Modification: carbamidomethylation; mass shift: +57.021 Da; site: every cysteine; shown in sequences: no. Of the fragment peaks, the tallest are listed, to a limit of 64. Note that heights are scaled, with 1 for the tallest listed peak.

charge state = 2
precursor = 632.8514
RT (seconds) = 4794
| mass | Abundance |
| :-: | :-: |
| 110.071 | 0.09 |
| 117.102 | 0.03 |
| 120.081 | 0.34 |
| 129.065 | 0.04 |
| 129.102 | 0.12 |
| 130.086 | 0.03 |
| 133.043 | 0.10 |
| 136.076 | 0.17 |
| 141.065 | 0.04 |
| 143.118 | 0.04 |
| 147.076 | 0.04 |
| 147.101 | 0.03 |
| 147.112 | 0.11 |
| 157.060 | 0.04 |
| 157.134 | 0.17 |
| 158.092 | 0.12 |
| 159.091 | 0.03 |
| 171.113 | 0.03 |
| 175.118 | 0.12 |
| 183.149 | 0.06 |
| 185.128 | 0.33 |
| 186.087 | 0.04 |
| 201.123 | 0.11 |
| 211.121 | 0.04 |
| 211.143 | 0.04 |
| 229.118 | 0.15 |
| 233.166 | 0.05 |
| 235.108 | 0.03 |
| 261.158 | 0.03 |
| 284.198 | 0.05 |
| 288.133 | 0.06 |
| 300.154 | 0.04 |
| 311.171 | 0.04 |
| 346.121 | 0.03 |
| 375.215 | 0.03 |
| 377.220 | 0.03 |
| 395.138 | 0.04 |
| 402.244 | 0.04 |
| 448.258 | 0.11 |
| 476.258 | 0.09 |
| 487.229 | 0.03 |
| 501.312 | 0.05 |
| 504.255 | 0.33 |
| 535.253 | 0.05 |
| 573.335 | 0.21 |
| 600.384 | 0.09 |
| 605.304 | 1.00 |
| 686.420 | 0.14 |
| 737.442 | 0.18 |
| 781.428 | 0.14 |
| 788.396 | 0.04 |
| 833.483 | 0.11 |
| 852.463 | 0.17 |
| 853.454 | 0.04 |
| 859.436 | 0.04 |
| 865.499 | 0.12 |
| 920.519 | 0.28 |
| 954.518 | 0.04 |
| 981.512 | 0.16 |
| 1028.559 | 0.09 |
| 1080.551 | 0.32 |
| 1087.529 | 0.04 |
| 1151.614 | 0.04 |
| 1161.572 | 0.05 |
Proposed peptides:
1. LAVEAFSVAMVK (confidence 99%)
Molecular formula: C58H97N13O16S | Error: -1.1 ppm | Cleavages seen: 8 of 11 | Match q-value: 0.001 | Taxon: Solanum lycopersicum
Assigned peaks: 120.081: imm F | 129.102: y1-18 | 130.086: y1-17 | 147.112: y1 | 157.134: a2 | 185.128: b2 | 284.198: b3 | 300.154: int AVE | 377.220: y3 | 448.258: y4 | 781.428: y7 | 852.463: y8 | 981.512: y9 | 1151.614: y11
Probably co-isolated: NACSFIGELVR (2+, m/z 633.32): 175.118: y1 | 186.087: b2 | 346.121: b3 | 573.335: y5 | 686.420: y6 | 833.483: y7 | 920.519: y8 | 1080.551: y9

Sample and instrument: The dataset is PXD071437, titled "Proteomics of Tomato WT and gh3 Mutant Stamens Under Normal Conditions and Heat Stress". The biological source of the sample is Solanum lycopersicum. Recorded for this sample: strain: Micro-Tom; material: stamens from 10 mm floral buds. The proteins had been digested by trypsin. The data come from Q Exactive.